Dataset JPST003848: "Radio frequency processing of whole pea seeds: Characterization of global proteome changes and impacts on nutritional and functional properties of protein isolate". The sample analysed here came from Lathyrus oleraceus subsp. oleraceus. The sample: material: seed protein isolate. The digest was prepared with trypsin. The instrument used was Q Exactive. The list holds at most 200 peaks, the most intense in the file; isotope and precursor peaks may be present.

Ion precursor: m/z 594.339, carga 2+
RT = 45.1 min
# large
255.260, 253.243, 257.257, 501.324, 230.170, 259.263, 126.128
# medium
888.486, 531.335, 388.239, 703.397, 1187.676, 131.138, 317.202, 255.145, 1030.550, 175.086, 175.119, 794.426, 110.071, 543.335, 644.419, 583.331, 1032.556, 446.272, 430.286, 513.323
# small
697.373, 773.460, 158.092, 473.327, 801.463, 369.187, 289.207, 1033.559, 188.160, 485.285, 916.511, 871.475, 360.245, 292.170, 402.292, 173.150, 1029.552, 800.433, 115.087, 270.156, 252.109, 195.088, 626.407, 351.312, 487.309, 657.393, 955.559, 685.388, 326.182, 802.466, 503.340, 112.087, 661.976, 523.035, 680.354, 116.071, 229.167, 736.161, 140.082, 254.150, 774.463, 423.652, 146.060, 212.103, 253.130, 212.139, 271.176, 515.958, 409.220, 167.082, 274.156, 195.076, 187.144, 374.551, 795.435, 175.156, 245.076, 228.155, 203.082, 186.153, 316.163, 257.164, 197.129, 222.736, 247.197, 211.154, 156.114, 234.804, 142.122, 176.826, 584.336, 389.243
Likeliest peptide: [TMT6plex]-SALW[Oxidation]VNPR (prob. 0.90)
Modifications: a TMT 6/10/11-plex tag on the N-terminus and oxidation on W4
Elemental formula: C51[13C]4H87N14[15N]O14
Intensity explained: 34%
Backbone bonds with an ion: 6 of 7
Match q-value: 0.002
Order taken from the database: V5-N6
Peak identities: 112.087: imm. R-NH3; 126.128: reporter; 131.138: reporter; 158.092: y1-NH3; 175.119: y1; 230.170: whole tag; 255.145: y2-NH3; 289.207: a1; 317.202: b1; 360.245: a2; 369.187: y3-NH3; 388.239: b2; 389.243: b2 iso1; 473.327: a3; 485.285: y4; 501.324: b3; 685.388: b4-H2O; 703.397: b4; 800.433: y6; 871.475: y7; 916.511: b6; 1187.676: p